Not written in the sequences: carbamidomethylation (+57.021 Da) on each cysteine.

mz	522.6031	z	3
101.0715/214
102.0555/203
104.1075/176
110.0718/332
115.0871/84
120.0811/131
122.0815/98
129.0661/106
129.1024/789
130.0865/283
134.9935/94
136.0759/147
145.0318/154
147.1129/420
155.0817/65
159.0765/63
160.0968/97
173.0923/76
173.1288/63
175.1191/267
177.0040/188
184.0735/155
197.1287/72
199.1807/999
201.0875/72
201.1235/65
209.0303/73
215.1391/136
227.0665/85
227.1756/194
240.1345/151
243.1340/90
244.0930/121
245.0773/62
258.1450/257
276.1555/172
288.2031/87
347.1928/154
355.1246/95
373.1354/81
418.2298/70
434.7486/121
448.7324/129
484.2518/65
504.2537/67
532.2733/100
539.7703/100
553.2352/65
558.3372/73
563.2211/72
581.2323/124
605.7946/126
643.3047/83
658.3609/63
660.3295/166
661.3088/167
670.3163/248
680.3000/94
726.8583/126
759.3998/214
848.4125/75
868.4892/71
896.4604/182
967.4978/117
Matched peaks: 147.1129 [y1 +K], 276.1555 [y2 +E], 347.1928 [y3 +A], 418.2298 [y4 +A], 532.2733 [y5 +N], 660.3295 [y6 +Q], 759.3998 [y7 +V], 896.4604 [y8 +H], 448.7324 [y8++], 967.4978 [y9 +A], 484.2518 [y9++], 605.7946 [y11++ +DQ], 670.3163 [y12++ +E], 726.8583 [y13++ +L], 227.1756 [b2 +LL], 129.1024 [y1-H2O], 130.0865 [y1-NH3], 258.1450 [y2-H2O], 643.3047 [y6-NH3], 539.7703 [y10-NH3++], 661.3088 [y12-H2O++], 199.1807 [a2], 173.0923 [internal AE-CO], 201.0875 [internal AE], 215.1391 [internal LE-CO], 227.0665 [internal ED-H2O], 243.1340 [internal LE], 244.0930 [internal DQ], 245.0773 [internal ED], 355.1246 [internal EDQ-H2O], 373.1354 [internal EDQ], 101.0715 [imm. Q], 102.0555 [imm. E], 110.0718 [imm. H]
Proposed sequence: LLEDQAHVQNAAEK
Match confidence: almost certain, 99%
Mods: none; Chemical formula: C66H108N20O24; Error: +1.9 ppm; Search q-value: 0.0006; Protein's organism: Macrostomum lignano; Precursor neutral mass: 1564.787 Da

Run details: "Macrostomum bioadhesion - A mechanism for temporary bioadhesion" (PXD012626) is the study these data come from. The origin of the sample is Macrostomum lignano. The sample: strain: DV1. Proteins were cut into peptides with trypsin. The spectra come from Q Exactive, and fragmentation was by HCD.